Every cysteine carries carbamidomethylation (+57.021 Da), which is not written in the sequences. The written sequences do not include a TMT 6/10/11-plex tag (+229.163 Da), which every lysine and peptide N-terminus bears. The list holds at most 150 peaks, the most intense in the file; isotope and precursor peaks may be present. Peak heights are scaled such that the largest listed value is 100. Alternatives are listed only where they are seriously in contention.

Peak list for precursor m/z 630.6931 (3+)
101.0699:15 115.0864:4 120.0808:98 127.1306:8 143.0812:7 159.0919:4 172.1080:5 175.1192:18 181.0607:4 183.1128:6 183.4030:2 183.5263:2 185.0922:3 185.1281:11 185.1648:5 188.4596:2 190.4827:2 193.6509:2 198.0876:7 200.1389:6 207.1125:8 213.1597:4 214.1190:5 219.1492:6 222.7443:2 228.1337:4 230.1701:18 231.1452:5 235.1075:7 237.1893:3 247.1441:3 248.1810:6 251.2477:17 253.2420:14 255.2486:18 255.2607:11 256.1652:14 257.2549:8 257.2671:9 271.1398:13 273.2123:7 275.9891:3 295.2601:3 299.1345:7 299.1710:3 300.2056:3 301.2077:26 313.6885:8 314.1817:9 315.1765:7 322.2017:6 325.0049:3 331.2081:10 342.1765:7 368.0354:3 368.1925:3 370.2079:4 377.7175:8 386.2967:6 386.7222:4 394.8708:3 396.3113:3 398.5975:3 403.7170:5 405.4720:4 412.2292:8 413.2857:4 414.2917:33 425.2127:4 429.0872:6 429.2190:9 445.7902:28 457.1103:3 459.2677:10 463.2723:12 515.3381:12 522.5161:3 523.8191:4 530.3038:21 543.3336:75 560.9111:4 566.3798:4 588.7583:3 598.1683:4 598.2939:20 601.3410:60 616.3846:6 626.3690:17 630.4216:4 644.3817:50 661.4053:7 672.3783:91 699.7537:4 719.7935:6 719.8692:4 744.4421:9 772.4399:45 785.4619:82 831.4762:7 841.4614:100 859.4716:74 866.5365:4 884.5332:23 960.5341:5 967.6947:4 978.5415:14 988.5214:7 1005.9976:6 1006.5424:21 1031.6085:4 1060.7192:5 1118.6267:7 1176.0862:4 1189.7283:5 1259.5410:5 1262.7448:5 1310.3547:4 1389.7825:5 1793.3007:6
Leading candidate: AIETQSFVLAAAQVGR
Assignment confidence: 0.99
Modifications: only the fixed ones
Molecular formula: C81[13C]4H141N22[15N]O25
Theoretical neutral mass: 1889.0574 Da
Mass error: +0.1 ppm
Neutral mass: 1889.057 Da
Residues whose order the peaks leave open: V14-G15
Fragment ions: 841.4614 [b6-H2O], 120.0808 [Imm-F], 672.3783 [y7], 785.4619 [y8], 543.3336 [b3], 859.4716 [b6], 601.3410 [y6], 644.3817 [b4], 772.4399 [b5], 414.2917 [b2], 301.2077 [b1], 884.5332 [y9], 530.3038 [y5], 1006.5424 [b7], 175.1192 [y1], 230.1701 [cleaved tag], 626.3690 [b4-H2O], 101.0699 [Imm-Q], 978.5415 [a7], 256.1652 [internal LAA], 271.1398 [internal AAQ], 515.3381 [a3], 185.1281 [internal LA], 331.2081 [y3], 459.2677 [y4], 744.4421 [a5], 314.1817 [y3-NH3], 127.1306 [tag reporter], 207.1125 [internal SF-CO], 1118.6267 [y11], 831.4762 [a6], 273.2123 [a1], 988.5214 [b7-H2O], 143.0812 [internal AA], 235.1075 [internal SF], 342.1765 [internal AAAQ], 386.2967 [a2], 200.1389 [internal QV-CO], 219.1492 [internal FV-CO], 616.3846 [a4], 214.1190 [internal AAA], 185.1648 [internal VL-CO], 213.1597 [internal VL], 1031.6085 [y10], 228.1337 [internal QV], 115.0864 [internal AA-CO], 370.2079 [internal AAQV], 299.1710 [internal AQV], 247.1441 [internal FV]

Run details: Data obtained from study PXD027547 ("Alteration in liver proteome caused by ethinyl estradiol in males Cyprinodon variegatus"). Taxon: Cyprinodon variegatus. The sample: run type: fraction series; material: liver; sex: male; TMT mix: 5 ethinyl estradiol 100 ng/L pools and 5 solvent control (DMSO) pools; time: 7 days exposure. Digest: trypsin. Data acquired on LTQ Orbitrap Elite.